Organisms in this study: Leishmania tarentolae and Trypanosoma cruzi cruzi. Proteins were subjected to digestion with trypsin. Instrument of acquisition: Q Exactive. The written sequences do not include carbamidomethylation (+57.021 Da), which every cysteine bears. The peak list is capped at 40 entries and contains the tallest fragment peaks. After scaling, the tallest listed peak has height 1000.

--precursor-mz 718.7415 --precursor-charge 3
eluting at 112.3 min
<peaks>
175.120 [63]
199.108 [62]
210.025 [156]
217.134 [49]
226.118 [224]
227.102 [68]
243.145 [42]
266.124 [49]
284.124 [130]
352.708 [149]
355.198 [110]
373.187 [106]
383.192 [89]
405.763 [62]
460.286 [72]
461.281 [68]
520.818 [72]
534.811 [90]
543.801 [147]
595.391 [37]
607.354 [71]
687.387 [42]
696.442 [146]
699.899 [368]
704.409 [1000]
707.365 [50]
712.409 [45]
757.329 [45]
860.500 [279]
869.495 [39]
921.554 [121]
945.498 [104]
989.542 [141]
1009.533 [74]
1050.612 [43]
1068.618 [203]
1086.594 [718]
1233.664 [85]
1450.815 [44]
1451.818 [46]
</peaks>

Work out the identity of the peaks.
175.120 (y(1)); 199.108 (internal-TP); 226.118 (internal-PQ); 227.102 (internal-PE); 284.124 (internal-PEG); 352.708 (y(6)++); 373.187 (internal-PQF); 383.192 (internal-PEGV); 460.286 (y(4)); 461.281 (b(9)++); 534.811 (b(10)++); 543.801 (y(10)++); 595.391 (b(6)); 607.354 (y(5)); 687.387 (y(6)-NH3); 696.442 (b(7)); 704.409 (y(6)); 860.500 (y(8)); 921.554 (b(9)); 989.542 (y(9)); 1050.612 (b(10)-H2O); 1068.618 (b(10)); 1086.594 (y(10)); 1233.664 (y(11)); 1450.815 (b(14)); 1451.818 (b(14) isotope)

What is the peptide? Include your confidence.
AKKGPLTPQFPEGVPFTAIR
ID confidence: secure

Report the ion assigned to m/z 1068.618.
The peak at m/z 1068.618 is b(10): the first 10 residues (AKKGPLTPQF), charge 1+.

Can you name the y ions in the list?
y1, y4, y5, y6, y8, y9, y10 and y11.

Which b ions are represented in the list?
b6, b7, b9, b10 and b14.

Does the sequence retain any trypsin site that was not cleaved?
Yes: after K2 and K3 (2 in all).